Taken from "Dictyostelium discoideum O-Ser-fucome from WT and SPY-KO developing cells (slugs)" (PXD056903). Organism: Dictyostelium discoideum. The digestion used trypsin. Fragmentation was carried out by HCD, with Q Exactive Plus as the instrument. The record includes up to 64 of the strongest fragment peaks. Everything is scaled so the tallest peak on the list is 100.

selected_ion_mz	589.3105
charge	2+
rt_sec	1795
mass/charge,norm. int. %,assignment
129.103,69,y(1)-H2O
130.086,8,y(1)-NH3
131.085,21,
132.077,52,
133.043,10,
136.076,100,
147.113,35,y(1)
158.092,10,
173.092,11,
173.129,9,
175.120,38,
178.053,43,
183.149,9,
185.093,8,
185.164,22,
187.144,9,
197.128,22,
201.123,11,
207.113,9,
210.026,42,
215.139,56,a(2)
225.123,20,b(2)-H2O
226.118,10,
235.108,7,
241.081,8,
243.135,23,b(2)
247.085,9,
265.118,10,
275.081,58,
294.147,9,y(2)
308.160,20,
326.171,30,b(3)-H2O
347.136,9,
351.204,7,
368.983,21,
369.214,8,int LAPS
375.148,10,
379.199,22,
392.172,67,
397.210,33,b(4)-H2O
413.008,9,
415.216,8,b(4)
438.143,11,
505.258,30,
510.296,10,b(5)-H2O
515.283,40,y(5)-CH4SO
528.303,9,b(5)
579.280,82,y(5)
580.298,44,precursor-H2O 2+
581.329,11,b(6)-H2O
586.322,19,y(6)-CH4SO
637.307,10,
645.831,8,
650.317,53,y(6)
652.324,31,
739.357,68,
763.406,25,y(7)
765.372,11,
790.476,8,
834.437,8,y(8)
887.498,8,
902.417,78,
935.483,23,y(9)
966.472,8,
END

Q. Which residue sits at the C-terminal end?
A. Lysine, written K.

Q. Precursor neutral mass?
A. 1176.606 Da, the result of (m/z minus 1.00728) times 2.

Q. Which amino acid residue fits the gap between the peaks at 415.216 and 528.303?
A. Gap 113.087: leucine or isoleucine (L/I), residue mass 113.084.

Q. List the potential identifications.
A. ELTALAPSTM[Oxidation]K - confident
Further peaks fit a co-eluting peptide: NC[Carbamidomethyl]YSFIGC[Carbamidomethyl]R (2+), giving 175.120 (y(1)); 275.081 (b(2)); 392.172 (y(3)); 438.143 (b(3)); 505.258 (y(4)); 652.324 (y(5)); 739.357 (y(6)); 902.417 (y(7))